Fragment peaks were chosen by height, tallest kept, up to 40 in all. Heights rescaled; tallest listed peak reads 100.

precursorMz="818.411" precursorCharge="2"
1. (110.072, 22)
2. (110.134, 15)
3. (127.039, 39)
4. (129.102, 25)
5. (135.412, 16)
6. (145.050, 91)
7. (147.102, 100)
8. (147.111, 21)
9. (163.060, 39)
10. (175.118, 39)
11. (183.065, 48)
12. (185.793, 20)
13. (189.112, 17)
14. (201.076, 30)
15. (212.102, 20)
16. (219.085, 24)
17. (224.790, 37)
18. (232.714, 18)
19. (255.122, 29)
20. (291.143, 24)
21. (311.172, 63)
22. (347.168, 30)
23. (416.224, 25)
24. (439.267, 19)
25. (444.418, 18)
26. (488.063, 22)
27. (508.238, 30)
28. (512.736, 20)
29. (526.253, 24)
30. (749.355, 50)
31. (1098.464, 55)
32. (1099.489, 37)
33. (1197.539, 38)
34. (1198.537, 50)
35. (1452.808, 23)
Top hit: KPNVVAYDGFEPSGR
How sure: 90%
Other candidates: -
Calculated mass: 1634.8053 Da; Bonds covered: 5 of 14; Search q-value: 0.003; Protein match: tyrosine--tRNA ligase (CHLRE_03g145727v5, A0A2K3DVA7); Location: 69-83; Organism: Chlamydomonas reinhardtii; Neutral mass: 1634.807 Da; Order not fixed by the main ion series: K1-V4, A6-D8, G9-E11, P12-G14
What each peak is: 175.118 y1; 416.224 y4; 749.355 y7; 1098.464 y10; 1197.539 y11; 439.267 b4; 1198.537 y11 isotope

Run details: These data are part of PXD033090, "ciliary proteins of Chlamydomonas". The specimen is from Chlamydomonas reinhardtii. Experimental condition: strain: 21gr (CC-1690, mt+); genotype: wild type; material: cilia. Proteolysis: trypsin. Fragmentation by HCD; spectra measured on Q Exactive HF.